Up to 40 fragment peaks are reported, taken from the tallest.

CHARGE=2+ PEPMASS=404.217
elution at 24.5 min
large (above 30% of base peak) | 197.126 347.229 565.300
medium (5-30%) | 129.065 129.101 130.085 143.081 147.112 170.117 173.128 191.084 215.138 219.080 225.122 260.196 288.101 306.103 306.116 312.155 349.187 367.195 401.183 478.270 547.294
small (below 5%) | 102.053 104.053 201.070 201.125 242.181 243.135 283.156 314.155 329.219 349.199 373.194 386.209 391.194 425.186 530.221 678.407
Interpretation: EISMSIK (prob. 99%)
Modifications: none | Chemical formula: C34H62N8O12S | Calculated monoisotopic mass: 806.4208 Da | Explained intensity: 68% | Backbone bonds with an ion: 5 of 6 | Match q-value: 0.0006
Annotated peaks:
102.053	a1
104.053	imm. M
129.101	y1-H2O
130.085	y1-NH3
147.112	y1
173.128	internal IS-CO
191.084	internal SM-CO
201.070	internal SM-H2O
201.125	internal IS
215.138	a2
219.080	internal SM
225.122	b2-H2O
243.135	b2
260.196	y2
283.156	y5^2+
312.155	b3-H2O
329.219	y3-H2O
347.229	y3
478.270	y4
530.221	b5-H2O
547.294	y5-H2O
565.300	y5

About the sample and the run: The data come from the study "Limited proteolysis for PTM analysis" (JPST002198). Digestion: trypsin. The mass spectrometer was TripleTOF 5600.